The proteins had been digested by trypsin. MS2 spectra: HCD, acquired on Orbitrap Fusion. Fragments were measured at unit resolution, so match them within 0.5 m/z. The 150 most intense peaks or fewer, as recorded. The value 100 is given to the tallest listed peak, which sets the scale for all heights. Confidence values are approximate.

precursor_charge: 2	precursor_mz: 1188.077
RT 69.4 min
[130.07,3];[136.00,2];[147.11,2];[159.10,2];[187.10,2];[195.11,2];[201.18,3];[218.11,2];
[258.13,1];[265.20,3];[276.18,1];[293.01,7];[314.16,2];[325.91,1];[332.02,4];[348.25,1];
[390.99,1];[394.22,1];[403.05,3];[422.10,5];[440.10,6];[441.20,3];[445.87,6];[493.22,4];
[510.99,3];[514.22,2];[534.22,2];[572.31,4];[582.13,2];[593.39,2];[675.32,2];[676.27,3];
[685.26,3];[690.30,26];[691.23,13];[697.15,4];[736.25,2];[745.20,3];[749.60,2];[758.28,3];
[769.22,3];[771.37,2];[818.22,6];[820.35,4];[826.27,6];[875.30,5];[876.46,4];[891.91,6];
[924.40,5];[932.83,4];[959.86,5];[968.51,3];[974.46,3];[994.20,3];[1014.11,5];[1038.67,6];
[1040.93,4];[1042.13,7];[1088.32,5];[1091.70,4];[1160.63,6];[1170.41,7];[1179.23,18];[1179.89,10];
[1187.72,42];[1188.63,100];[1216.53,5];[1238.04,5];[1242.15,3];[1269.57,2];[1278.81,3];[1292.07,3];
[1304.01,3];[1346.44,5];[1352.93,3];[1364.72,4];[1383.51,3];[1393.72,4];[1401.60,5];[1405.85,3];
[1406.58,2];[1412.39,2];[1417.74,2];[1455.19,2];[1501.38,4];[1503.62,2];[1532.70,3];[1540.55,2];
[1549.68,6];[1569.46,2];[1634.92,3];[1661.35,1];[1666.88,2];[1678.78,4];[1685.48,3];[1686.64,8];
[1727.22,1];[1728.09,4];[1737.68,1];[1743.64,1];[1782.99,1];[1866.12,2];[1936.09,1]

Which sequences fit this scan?
EYFAWEGEFKNVGKPFNQGK (prob. 99%)

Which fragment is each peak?
130.07: y1-NH3+
136.00: immonium Y
147.11: y1+
159.10: immonium W
187.10: y2-NH3+
293.01: b2+
314.16: y3-H2O+
332.02: y3+
422.10: b3-H2O+
440.10: b3+
510.99: b4+
593.39: y5+
690.30: y6+
691.23: y6+ 13C
697.15: b5+
818.22: y7+
826.27: b6+
875.30: y8+
891.91: b15++
932.83: y16++
968.51: y17++
974.46: y9+
994.20: b8-H2O+
1042.13: y18++
1179.23: precursor-H2O++
1179.89: precursor-NH3++
1216.53: y11+
1269.57: b10-H2O+
1383.51: b11-H2O+
1401.60: b11+
1532.70: y14-NH3+
1540.55: b13-NH3+
1549.68: y14+
1678.78: y15+